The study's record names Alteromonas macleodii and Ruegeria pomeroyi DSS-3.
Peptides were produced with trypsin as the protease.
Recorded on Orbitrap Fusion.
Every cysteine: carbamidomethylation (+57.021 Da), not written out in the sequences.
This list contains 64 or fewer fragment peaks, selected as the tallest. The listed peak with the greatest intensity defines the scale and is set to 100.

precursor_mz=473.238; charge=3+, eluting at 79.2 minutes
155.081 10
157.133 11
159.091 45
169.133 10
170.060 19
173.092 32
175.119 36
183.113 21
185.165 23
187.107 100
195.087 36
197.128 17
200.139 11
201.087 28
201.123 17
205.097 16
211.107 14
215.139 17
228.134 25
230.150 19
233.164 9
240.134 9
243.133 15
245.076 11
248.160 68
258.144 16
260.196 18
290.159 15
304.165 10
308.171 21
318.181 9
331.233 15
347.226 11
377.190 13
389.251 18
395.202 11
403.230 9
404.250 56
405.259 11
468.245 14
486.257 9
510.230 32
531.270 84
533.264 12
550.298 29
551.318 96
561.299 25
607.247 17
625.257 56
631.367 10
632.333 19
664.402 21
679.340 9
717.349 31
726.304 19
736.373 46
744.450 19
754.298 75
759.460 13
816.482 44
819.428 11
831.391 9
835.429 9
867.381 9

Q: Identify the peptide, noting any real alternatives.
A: HGLSDDEIFGVTK (0.99)

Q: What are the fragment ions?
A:
195.087 → b2
230.150 → y2-H2O
240.134 → int GLS-H2O
248.160 → y2
258.144 → int GLS
290.159 → b3-H2O
304.165 → int FGV
308.171 → b3
318.181 → int IFG
347.226 → y3
377.190 → b4-H2O
395.202 → b4
404.250 → y4
510.230 → b5
551.318 → y5
607.247 → b6-H2O
625.257 → b6
664.402 → y6
726.304 → a7
754.298 → b7
867.381 → b8

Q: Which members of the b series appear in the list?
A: b2, b3, b4, b5, b6, b7 and b8.

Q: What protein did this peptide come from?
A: Carbamoyl phosphate synthase large chain (carB, Q5LUX9, Ruegeria pomeroyi), residues 467 to 479.